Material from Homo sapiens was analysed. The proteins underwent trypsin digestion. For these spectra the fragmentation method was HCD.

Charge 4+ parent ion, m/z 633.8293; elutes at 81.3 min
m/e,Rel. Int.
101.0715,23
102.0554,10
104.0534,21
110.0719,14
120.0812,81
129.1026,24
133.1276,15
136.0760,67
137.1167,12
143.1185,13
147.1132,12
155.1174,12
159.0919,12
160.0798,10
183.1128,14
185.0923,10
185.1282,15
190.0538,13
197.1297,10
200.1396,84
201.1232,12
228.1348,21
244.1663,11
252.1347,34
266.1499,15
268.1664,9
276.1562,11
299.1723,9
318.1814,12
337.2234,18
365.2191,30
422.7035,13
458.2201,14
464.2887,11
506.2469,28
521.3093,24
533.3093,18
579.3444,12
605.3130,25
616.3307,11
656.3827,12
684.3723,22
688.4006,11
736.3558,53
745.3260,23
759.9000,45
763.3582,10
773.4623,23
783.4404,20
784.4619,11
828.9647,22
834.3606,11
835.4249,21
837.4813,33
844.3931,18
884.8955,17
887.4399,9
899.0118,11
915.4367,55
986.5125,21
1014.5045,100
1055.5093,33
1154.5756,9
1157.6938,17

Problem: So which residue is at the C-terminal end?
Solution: K = lysine.

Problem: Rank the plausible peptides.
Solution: {"C[Carbamidomethyl]LRGEEVAVPPGLVGYVMVTEEK": 0.99}

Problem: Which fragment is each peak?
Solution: 102.0554 immonium E; 104.0534 immonium M; 129.1026 y_1-H2O; 136.0760 immonium Y; 147.1132 y_1; 252.1347 int. PPG; 268.1664 int. AVP; 276.1562 y_2; 365.2191 int. AVPP; 422.7035 b_7^2; 458.2201 b_8^2; 464.2887 int. PPGLV; 506.2469 y_4; 521.3093 int. PPGLVG; 605.3130 y_5; 736.3558 y_6; 745.3260 b_6; 759.9000 y_14^2; 835.4249 y_7; 844.3931 b_7; 887.4399 a_8; 915.4367 b_8; 986.5125 a_9; 1014.5045 b_9; 1055.5093 y_9; 1154.5756 y_10